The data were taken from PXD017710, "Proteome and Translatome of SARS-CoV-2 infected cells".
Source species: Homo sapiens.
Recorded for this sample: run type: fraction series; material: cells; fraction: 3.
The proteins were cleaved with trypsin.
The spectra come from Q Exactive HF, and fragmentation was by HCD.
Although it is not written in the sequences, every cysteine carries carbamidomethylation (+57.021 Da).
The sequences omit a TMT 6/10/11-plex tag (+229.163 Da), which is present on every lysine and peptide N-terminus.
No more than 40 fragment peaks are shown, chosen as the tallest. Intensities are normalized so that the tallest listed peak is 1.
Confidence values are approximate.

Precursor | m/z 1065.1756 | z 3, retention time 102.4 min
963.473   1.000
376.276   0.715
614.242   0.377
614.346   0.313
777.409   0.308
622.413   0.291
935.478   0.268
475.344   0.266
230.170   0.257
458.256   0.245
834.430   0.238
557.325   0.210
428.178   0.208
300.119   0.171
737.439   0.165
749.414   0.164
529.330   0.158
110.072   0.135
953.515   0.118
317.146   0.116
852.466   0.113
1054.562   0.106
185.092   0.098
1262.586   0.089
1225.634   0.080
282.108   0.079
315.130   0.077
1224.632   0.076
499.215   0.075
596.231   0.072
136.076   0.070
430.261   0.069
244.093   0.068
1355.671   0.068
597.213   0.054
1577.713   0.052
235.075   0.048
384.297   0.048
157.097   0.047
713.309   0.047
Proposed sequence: GGNVGYGEPSDQADVVM[Oxidation]SMTTDDFVK - weak; alternatively GGNVGYGEPSDQADVVMSM[Oxidation]TTDDFVK - weak
The doubt is over which residue is modified.
Protein: Hydroxysteroid dehydrogenase-like protein 2 (HSDL2, Q6YN16)
Organism: Homo sapiens
Measured neutral mass: 3192.505 Da
Peak identities (top candidate):
963.473   1.000 "b8"
376.276   0.715 "y1"
614.242   0.377 "PSDQAD internal"
614.346   0.313 "b5"
777.409   0.308 "b6"
622.413   0.291 "y3"
935.478   0.268 "a8"
475.344   0.266 "y2"
230.170   0.257 "tag ion"
458.256   0.245 "b3"
834.430   0.238 "b7"
557.325   0.210 "b4"
428.178   0.208 "PSDQ internal"
300.119   0.171 "PSD internal"
737.439   0.165 "y4"
749.414   0.164 "a6"
529.330   0.158 "a4"
110.072   0.135 "none"
953.515   0.118 "y6"
317.146   0.116 "none"
852.466   0.113 "y5"
1054.562   0.106 "y7"
185.092   0.098 "PS internal"
1262.586   0.089 "b11"
1225.634   0.080 "none"
282.108   0.079 "PSD-H2O internal"
315.130   0.077 "DQA internal"
1224.632   0.076 "none"
499.215   0.075 "PSDQA internal"
596.231   0.072 "none"
136.076   0.070 "Imm-Y"
430.261   0.069 "a3"
244.093   0.068 "DQ internal"
1355.671   0.068 "y10-CH4SO"
597.213   0.054 "none"
1577.713   0.052 "none"
235.075   0.048 "M[Oxidation]S internal"
384.297   0.048 "none"
157.097   0.047 "VG internal"
713.309   0.047 "none"